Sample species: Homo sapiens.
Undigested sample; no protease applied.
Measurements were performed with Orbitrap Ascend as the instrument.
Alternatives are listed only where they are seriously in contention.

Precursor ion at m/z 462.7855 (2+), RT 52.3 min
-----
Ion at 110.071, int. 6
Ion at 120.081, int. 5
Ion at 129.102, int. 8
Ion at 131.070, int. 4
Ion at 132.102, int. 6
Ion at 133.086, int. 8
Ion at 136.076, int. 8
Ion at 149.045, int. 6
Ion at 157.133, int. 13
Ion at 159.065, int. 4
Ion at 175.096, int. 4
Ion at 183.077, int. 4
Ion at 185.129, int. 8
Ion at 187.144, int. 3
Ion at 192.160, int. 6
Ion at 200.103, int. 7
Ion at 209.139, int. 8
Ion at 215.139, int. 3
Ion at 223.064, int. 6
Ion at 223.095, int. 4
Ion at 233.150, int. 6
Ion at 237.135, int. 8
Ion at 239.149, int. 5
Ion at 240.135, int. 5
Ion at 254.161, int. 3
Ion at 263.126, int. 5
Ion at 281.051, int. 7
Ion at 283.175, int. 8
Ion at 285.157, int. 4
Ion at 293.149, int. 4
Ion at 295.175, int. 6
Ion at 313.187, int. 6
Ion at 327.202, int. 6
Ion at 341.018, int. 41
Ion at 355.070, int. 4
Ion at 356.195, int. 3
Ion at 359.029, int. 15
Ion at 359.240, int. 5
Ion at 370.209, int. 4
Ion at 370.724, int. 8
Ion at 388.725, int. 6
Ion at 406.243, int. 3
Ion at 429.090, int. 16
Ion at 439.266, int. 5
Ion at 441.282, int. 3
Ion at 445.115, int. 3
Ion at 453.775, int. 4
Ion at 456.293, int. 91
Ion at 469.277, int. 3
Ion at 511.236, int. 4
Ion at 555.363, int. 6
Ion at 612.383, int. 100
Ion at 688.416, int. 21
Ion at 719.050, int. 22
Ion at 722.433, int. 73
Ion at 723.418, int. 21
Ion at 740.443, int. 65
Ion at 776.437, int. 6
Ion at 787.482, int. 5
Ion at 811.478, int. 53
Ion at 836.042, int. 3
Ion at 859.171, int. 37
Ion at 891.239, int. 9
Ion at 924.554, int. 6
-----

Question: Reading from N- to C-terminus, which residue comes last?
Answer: That is leucine or isoleucine (L/I).

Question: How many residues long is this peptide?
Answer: Number of residues: 9.

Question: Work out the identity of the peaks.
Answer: y1+ at 132.102; y3+ at 359.240; y4+ at 456.293; y5+ at 555.363; y6+ at 612.383; y7+ at 740.443; y7++ at 370.724; y8+ at 811.478; y8++ at 406.243; b2+ at 185.129; b3+ at 313.187; b4+ at 370.209; b5+ at 469.277; b7+ at 722.433; y4-NH3+ at 439.266; y7-NH3+ at 723.418; b3-H2O+ at 295.175; b8-NH3+ at 776.437; b8-NH3++ at 388.725; a2+ at 157.133; a5+ at 441.282; internal-AQ at 200.103; internal-PR at 254.161; internal-QGV at 285.157; internal-AQGV at 356.195

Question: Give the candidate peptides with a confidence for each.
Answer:
- IAQGVPRAL - near certain

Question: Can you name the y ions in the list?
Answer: y1, y3, y4, y5, y6, y7 and y8.

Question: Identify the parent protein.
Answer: Solute carrier family 52, riboflavin transporter, member 3 (SLC52A3, Q9NQ40), residues 187 to 195.

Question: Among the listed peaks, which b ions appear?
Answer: b2, b3, b4, b5 and b7.

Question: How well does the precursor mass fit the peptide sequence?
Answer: The error is +1.3 ppm, given a calculated m/z of 462.7849.